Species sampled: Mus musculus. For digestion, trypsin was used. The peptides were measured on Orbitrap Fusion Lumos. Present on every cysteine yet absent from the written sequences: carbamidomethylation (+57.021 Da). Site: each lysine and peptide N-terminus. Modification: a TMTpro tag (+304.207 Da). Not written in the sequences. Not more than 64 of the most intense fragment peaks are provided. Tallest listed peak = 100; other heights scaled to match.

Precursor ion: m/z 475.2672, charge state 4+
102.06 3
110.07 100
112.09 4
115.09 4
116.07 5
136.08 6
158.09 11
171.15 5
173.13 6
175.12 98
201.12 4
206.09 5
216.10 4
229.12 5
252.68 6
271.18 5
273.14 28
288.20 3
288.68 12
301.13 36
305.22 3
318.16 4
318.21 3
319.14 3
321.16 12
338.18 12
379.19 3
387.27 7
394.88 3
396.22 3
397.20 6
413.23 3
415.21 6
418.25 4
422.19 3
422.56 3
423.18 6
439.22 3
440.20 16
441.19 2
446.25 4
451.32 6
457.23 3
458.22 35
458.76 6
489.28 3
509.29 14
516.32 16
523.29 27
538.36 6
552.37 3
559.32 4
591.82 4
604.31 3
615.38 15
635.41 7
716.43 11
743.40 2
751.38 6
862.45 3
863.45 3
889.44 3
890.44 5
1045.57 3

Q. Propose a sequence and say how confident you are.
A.
1. RDPSVGEHTVEVLR, probability 99%

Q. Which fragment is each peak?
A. 102.06 (Imm-E) | 110.07 (Imm-H) | 112.09 (Imm-R-NH3) | 158.09 (y1-NH3) | 173.13 (int. TV-CO) | 175.12 (y1) | 201.12 (int. TV) | 229.12 (int. VE) | 271.18 (y2-NH3) | 288.20 (y2) | 288.68 (b2 2+) | 305.22 (cleaved tag) | 338.18 (int. HTV) | 387.27 (y3) | 394.88 (b8 3+) | 418.25 (y7-H2O 2+) | 458.76 (b6 2+) | 516.32 (y4) | 523.29 (b7 2+) | 559.32 (b2-NH3) | 591.82 (b8 2+) | 615.38 (y5) | 716.43 (y6) | 743.40 (b4-NH3) | 1045.57 (b7)

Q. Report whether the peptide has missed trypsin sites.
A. The peptide has 1, after R1.

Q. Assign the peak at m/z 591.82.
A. m/z 591.82: b8 2+, the first 8 residues (RDPSVGEH), charge 2+.